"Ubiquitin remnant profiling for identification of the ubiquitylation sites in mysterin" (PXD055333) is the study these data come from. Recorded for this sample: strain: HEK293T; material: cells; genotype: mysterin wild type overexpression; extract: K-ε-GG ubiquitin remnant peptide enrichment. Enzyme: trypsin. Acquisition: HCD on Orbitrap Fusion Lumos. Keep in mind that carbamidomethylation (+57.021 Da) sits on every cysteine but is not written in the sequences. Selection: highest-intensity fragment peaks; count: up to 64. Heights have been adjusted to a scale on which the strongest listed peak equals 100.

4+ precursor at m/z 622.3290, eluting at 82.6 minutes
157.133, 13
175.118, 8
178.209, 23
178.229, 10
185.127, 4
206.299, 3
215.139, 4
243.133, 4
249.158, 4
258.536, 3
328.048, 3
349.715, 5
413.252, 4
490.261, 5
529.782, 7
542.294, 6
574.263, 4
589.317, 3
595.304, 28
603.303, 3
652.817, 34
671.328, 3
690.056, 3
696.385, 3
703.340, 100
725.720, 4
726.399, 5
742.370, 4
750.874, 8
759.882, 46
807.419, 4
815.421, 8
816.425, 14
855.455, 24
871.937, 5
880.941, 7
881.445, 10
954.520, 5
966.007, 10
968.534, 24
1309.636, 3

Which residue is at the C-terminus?
Residue: arginine (R).

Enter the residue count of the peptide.
It contains 21 residues.

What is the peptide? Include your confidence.
ALEK[GG]GIEILTDMSRPVELSDR (99%)

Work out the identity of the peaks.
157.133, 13 a2
175.118, 8 y1
178.209, 23 ?
178.229, 10 ?
185.127, 4 b2
206.299, 3 ?
215.139, 4 internal-LT
243.133, 4 internal-LE
249.158, 4 ?
258.536, 3 ?
328.048, 3 ?
349.715, 5 ?
413.252, 4 internal-K[GG]GI
490.261, 5 y4
529.782, 7 y9++
542.294, 6 internal-LEK[GG]G
574.263, 4 ?
589.317, 3 ?
595.304, 28 y10++
603.303, 3 ?
652.817, 34 y11++
671.328, 3 ?
690.056, 3 ?
696.385, 3 ?
703.340, 100 y12++
725.720, 4 ?
726.399, 5 ?
742.370, 4 ?
750.874, 8 y13-H2O++
759.882, 46 y13++
807.419, 4 y14-H2O++
815.421, 8 y7
816.425, 14 y14++
855.455, 24 b7
871.937, 5 y15-H2O++
880.941, 7 y15++
881.445, 10 y15++ 13C
954.520, 5 ?
966.007, 10 y17++
968.534, 24 b8
1309.636, 3 ?

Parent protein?
T-complex protein 1 subunit delta (CCT4, P50991), residues 140 to 160.

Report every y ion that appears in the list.
y1, y4, y7, y9, y10, y11, y12, y13, y14, y15 and y17.

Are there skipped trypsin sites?
Missed sites: 0.

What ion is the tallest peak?
The signal at m/z 703.340 is annotated y12++: the last 12 residues (TDMSRPVELSDR), charge 2+.